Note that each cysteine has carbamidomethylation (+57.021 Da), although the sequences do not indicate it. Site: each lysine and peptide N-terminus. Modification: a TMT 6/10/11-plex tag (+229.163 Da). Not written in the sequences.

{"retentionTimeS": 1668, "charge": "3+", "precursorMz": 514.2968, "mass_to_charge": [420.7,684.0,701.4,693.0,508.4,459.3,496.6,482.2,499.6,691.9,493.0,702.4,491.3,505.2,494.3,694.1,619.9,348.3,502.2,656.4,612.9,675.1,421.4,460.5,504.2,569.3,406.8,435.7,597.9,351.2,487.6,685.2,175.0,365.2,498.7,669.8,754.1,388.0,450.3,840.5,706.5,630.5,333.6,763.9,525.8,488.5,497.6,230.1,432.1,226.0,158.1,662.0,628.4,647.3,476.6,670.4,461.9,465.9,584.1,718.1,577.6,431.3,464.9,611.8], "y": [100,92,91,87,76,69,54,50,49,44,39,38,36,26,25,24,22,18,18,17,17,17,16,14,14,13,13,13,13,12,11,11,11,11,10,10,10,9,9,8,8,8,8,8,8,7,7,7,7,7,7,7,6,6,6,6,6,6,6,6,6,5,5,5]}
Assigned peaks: y1 +R 175.0; y4 +STQ 491.3; y6 +PI 701.4; y6^2+ 351.2; y8^2+ +QR 493.0; y10^2+ +AP 577.6; y11^2+ +A 612.9; b3 +SAA 459.3; b6 +PQR 840.5; b6^2+ 420.7; b8^2+ +PI 525.8; b9^2+ +S 569.3; b10^2+ +T 619.9; b11^2+ +Q 684.0; y1-NH3 158.1; b11-H2O^2+ 675.1; a3 431.3; a5 656.4; precursor-H2O^3+ 508.4; y6 isotope 702.4
Proposed sequence: SAAPQRPISTQR
ID confidence: confident
PTMs: only the fixed ones | Explained intensity: 50% | Bond coverage: 9 of 11 | From protein: Microtubule-associated protein RP/EB family member 1 (MAPRE1, Q15691) | Observed mass: 1539.869 Da

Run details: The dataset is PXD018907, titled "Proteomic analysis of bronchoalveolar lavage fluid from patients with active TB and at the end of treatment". Sample source (organism): Homo sapiens. Sample details: material: bronchoalveolar lavage fluid supernatant; mixed groups: active TB pretreatment and end of treatment in one TMT set; extract: albumin and IgG depleted, C18 StageTip fractionated peptides; fraction: fraction 4. Proteins were subjected to digestion with trypsin. Precursors were fragmented using CID; instrument: Orbitrap Fusion Lumos. MS2 resolution: low (0.5 m/z tolerance).